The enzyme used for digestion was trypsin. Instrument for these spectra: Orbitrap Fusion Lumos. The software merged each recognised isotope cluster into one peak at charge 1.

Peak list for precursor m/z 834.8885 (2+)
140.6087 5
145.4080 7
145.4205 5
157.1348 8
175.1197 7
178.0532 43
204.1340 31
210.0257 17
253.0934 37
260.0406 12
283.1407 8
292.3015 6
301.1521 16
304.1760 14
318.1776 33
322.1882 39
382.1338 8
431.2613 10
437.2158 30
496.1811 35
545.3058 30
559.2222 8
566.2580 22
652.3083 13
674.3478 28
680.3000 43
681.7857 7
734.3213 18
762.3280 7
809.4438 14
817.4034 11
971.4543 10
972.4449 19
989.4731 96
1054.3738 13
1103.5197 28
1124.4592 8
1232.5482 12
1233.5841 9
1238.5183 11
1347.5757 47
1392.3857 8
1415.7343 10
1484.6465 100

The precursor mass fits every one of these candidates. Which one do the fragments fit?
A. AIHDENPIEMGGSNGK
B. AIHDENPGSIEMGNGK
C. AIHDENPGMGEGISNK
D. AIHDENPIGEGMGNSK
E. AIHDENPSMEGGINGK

(E)
Matched b and y ion counts: 11 for A, 11 for B, 9 for C, 9 for D and 16 for E.

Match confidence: almost certain
Explained peaks: 204.1340 -> y2, 318.1776 -> y3, 431.2613 -> y4, 545.3058 -> y6, 674.3478 -> y7, 989.4731 -> y10, 1103.5197 -> y11, 1232.5482 -> y12, 1347.5757 -> y13, 1484.6465 -> y14, 322.1882 -> b3, 437.2158 -> b4, 566.2580 -> b5, 680.3000 -> b6, 1124.4592 -> b10, 1238.5183 -> b12, 301.1521 -> y3-NH3, 971.4543 -> y10-H2O, 972.4449 -> y10-NH3, 304.1760 -> b3-H2O, 157.1348 -> a2, 652.3083 -> a6, 253.0934 -> int HD, 382.1338 -> int HDE, 496.1811 -> int HDEN, 559.2222 -> int PSMEGG